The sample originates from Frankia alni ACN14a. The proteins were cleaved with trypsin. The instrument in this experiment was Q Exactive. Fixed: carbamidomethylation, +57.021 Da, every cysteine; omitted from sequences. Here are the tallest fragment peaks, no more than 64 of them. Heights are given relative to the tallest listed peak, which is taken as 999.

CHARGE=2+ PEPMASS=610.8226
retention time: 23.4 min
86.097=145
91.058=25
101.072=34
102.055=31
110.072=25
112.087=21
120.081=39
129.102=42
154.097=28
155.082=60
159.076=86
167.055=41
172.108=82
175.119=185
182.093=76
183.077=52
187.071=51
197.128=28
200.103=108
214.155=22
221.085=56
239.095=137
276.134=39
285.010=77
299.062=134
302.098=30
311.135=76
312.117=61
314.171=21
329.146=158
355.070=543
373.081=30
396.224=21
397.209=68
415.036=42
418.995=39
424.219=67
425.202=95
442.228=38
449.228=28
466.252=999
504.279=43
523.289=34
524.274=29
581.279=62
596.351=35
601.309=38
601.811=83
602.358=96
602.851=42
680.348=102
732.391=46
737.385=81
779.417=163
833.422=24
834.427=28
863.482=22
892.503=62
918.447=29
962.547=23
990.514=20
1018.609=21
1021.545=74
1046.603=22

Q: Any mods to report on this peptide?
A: Nope.

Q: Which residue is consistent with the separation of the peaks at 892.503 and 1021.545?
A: Difference 129.042, in line with glutamate (E) (residue mass 129.043).

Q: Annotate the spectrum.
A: 466.252 y4 | 175.119 y1 | 779.417 y7 | 329.146 b3 | 86.097 Imm-L/I | 200.103 b2 | 680.348 y6 | 425.202 b4-NH3 | 172.108 a2 | 737.385 b7-H2O | 182.093 b2-H2O | 311.135 b3-H2O | 1021.545 y9 | 424.219 b4-H2O | 581.279 y5 | 892.503 y8 | 312.117 b3-NH3 | 155.082 PG internal | 183.077 b2-NH3 | 442.228 b4 | 523.289 b5-H2O | 101.072 a1 | 102.055 Imm-E | 524.274 b5-NH3 | 449.228 y4-NH3 | 110.072 Imm-H | 314.171 AEI internal | 112.087 Imm-R-NH3

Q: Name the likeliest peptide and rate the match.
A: QAEIVVDPGHR (confidence 0.99)

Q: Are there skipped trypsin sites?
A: No missed sites.